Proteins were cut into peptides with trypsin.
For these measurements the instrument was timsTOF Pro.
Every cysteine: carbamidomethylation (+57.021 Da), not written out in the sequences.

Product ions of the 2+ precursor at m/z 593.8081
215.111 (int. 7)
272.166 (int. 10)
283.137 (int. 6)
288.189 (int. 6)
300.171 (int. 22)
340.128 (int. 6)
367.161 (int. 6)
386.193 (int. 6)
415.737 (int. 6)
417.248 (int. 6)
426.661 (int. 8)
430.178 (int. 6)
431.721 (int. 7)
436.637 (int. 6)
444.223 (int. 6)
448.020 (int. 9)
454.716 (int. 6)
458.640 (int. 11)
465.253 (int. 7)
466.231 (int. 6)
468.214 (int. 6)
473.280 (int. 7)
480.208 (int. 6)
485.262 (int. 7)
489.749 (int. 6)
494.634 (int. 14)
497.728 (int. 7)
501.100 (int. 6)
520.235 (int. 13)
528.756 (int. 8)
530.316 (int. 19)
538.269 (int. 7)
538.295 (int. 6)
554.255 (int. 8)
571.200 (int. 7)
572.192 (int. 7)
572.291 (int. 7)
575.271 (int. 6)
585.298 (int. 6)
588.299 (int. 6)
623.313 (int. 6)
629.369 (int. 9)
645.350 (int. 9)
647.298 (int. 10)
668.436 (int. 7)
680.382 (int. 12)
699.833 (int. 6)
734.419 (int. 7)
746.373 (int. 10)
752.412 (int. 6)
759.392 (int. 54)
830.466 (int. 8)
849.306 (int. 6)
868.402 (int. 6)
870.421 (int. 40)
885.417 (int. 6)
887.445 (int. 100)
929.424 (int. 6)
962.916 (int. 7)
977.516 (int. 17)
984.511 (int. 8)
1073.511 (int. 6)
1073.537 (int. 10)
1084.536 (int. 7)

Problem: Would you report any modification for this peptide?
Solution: No reportable modification.

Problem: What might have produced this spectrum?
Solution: IWQNDILER, almost certain, 98%

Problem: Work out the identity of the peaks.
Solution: y7 887.445, y6 759.392, y7-NH3 870.421, b2 300.171, y8 1073.537, y5 645.350, y8-NH3++ 528.756, y7++ 444.223, y3 417.248, parent-NH3++ 585.298